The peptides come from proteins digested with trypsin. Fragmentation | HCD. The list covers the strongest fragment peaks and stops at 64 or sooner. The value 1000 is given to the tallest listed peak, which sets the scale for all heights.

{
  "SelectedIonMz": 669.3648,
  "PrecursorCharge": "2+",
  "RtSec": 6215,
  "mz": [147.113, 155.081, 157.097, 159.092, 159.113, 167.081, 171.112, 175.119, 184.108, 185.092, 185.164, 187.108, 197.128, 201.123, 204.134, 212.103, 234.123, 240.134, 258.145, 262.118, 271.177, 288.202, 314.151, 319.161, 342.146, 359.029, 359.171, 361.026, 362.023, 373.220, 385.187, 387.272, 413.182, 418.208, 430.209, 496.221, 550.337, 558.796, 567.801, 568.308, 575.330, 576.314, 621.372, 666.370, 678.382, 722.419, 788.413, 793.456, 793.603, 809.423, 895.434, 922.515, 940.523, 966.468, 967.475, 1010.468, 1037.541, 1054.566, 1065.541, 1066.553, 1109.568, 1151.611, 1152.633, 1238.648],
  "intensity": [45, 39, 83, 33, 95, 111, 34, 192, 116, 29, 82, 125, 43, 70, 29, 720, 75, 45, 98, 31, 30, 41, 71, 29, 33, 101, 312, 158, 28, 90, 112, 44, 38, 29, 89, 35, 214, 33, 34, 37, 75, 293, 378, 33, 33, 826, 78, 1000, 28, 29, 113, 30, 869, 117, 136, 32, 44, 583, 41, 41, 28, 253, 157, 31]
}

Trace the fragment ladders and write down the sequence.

The 2+ precursor at m/z 669.3648 corresponds to a neutral mass of 1336.715 Da.

Stepping through the y ions from the C-terminus, beginning from water plus a proton (19.018):
y1 175.119: +156.101 = R
y2 288.202: +113.083 = L/I
y3 387.272: +99.070 = V
y4 550.337: +163.065 = Y
y5 621.372: +71.035 = A
y6 722.419: +101.047 = T
y7 793.456: +71.037 = A
y8 940.523: +147.067 = F
y9 1054.566: +114.043 = N
y10 1151.611: +97.045 = P
y11 1238.648: +87.037 = S
Gap between the last y ion and the whole peptide (MH+): 99.07 = V

The peptide that matches is VSPNFATAYVIR, with a calculated mass of 1336.714 Da. Note that the steps do not separate L from I.

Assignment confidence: 99%
What each peak is: a2 at 159.113, internal SP-H2O at 167.081, y1 at 175.119, internal PN-CO at 184.108, internal SP at 185.092, b2 at 187.108, internal PN at 212.103, internal NF-CO at 234.123, internal NF at 262.118, y2-NH3 at 271.177, y2 at 288.202, internal PNF at 359.171, y3 at 387.272, internal PNFA at 430.209, y4 at 550.337, y10-NH3(2+) at 567.801, y10-NH3(2+) iso1 at 568.308, y10(2+) at 576.314, y5 at 621.372, y6 at 722.419, y7 at 793.456, y8-H2O at 922.515, y8 at 940.523, y9-NH3 at 1037.541, y9 at 1054.566, y10 at 1151.611, y11 at 1238.648
Likely also present: VGTIAGC[+57.0215]FVIDGK, charge 2, m/z 668.85; its peaks: y1 at 147.113, b2 at 157.097, y2 at 204.134, b3 at 258.145, y3 at 319.161, y6 at 678.382, y8 at 895.434, y9 at 966.468